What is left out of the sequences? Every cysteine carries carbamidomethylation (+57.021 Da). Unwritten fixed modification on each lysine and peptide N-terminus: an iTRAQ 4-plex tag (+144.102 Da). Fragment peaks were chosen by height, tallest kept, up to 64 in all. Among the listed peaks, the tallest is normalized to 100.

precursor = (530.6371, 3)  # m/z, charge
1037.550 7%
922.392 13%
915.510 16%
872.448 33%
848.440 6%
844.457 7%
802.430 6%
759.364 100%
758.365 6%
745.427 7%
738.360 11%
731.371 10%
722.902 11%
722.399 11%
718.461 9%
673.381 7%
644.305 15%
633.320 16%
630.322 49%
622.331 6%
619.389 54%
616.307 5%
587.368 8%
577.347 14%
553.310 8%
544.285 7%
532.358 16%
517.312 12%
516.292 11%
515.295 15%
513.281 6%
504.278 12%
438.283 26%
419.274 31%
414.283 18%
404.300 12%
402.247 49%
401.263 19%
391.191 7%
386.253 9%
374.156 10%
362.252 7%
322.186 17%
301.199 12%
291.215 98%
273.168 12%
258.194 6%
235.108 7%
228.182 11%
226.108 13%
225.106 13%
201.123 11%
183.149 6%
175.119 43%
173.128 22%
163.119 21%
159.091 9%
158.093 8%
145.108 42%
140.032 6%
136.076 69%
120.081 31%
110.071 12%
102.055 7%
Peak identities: 291.22 is y1 +K; 419.27 is y2 +Q; 532.36 is y3 +L; 619.39 is y4 +S; 718.46 is y5 +V; 273.17 is b1 +Q; 386.25 is b2 +L; 515.30 is b3 +E; 630.32 is b4 +D; 759.36 is b5 +E; 872.45 is b6 +L; 401.26 is y2-H2O; 402.25 is y2-NH3; 731.37 is a5; 844.46 is a6; 173.13 is SL-CO internal; 201.12 is SL internal; 102.06 is immonium E; 145.11 is whole tag
Sequences that fit:
#1 QLEDELVSLQK (confidence 0.99)
Elemental formula: C64[13C]6H120N16[15N]2O23
Intensity explained: 50%
Bond coverage: 10 of 10
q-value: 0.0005
Source protein: Tropomyosin alpha-1 chain (Tpm1, P58771)
Residues: 38-48
Neutral mass: 1588.889 Da
Order not fixed by the main ion series: none

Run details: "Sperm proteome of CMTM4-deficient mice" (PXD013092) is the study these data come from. The sample originates from Mus musculus. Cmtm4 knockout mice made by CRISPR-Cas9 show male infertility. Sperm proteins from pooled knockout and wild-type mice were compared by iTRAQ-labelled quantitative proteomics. Recorded for this sample: material: sperm; itraq mix: Cmtm4 knockout and wild type. The enzyme used for digestion was trypsin. Data acquired on Q Exactive.